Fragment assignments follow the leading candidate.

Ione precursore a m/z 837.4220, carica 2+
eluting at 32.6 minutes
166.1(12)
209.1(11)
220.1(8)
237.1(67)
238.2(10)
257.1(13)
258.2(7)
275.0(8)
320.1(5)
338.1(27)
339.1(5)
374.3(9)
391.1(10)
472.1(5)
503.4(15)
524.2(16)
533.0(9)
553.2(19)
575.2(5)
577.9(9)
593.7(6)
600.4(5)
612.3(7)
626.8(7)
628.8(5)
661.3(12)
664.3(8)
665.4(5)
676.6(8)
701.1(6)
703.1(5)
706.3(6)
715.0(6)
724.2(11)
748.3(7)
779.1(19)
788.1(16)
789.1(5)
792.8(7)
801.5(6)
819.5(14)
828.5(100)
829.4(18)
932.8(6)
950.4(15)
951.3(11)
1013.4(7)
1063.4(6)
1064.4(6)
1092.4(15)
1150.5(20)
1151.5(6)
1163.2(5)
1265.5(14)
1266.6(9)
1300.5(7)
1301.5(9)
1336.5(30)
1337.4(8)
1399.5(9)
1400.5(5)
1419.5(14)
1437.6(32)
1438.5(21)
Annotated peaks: a(2) 209.1, b(2) 237.1, y(2)-H2O 257.1, y(2) 275.0, b(3)-H2O 320.1, b(3) 338.1, y(3) 374.3, b(4)-H2O 391.1, y(4) 503.4, b(5) 524.2, y(6) 661.3, b(7)-H2O 706.3, b(7) 724.2, y(7) 748.3, y(15)++ 788.1, precursor-H2O++ 828.5, y(9) 950.4, y(9) 13C 951.3, b(10) 1013.4, y(10) 1063.4, y(11) 1150.5, y(11) 13C 1151.5, y(12) 1265.5, y(12) 13C 1266.6, b(13) 1300.5, y(13) 1336.5, y(13) 13C 1337.4, b(14) 1399.5, b(14) 13C 1400.5, y(14) 1437.6, y(14) 13C 1438.5
Possible peptides:
  VHTADSITTSSAEVQK (0.99)
Elemental formula: C69H116N20O28
Theoretical neutral mass: 1672.8268 Da
Explained intensity: 66%
Bonds covered: 12 of 15
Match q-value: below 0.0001
Taxon: Filifactor alocis
Residues whose order the peaks leave open: S11-A12, Q15-K16

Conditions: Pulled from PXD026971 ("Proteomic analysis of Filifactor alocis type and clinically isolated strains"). This one is from Filifactor alocis. The sample: material: cells; medium: fastidious anaerobe agar; time: 3 days; extract: tryptic digest (PreOmics iST). The protease here was trypsin. Mass spectrometer: Orbitrap Fusion. Fragmentation method: HCD. Fragment tolerance: 0.5 m/z.